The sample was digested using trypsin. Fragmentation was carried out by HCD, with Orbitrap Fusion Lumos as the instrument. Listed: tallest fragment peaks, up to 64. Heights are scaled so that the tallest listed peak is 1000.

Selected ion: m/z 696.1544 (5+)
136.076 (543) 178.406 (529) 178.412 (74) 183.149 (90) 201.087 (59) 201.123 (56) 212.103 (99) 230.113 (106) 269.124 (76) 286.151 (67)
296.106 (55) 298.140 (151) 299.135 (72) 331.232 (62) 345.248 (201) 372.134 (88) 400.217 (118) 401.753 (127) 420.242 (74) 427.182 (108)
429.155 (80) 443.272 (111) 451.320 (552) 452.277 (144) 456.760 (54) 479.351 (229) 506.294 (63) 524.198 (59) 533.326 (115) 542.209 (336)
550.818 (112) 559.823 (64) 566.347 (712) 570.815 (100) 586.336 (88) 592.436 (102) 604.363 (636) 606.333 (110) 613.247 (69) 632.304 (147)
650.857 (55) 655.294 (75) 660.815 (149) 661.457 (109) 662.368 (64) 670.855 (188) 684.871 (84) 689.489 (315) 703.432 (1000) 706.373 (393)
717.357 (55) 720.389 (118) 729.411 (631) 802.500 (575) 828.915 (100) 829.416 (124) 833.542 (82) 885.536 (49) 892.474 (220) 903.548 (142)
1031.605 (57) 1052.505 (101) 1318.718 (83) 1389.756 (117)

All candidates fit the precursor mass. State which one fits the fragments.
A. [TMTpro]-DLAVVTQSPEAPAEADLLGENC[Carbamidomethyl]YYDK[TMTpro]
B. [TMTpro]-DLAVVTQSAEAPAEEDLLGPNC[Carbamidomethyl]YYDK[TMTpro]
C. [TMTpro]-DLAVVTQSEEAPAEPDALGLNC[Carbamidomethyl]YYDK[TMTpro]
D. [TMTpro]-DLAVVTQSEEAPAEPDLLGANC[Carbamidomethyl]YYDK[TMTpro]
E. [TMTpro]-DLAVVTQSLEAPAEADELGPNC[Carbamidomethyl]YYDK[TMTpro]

Option B. How many b and y ions match? 12 for A, 17 for B, 12 for C, 12 for D and 15 for E.

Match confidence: 99%
Interpreted peaks: 703.432: b(4); 566.347: y(2); 604.363: b(3); 729.411: y(3); 802.500: b(5); 451.320: y(1); 136.076: imm Y; 542.209: int PAEED; 892.474: y(4); 298.140: int EAP; 660.815: y(8)(2+); 632.304: y(7)(2+); 903.548: b(6); 1389.756: b(11); 533.326: b(2); 427.182: int PAEE; 230.113: int TQ; 1052.505: y(5); 212.103: int PN; 372.134: int PNC[Carbamidomethyl]; 1318.718: b(10); 429.155: int GPNC[Carbamidomethyl]; 269.124: int GPN; 655.294: int PAEEDL; 420.242: b(1); 201.087: int AE; 1031.605: b(7); 201.123: int VT; 717.357: y(9)(2+); 885.536: b(6)-H2O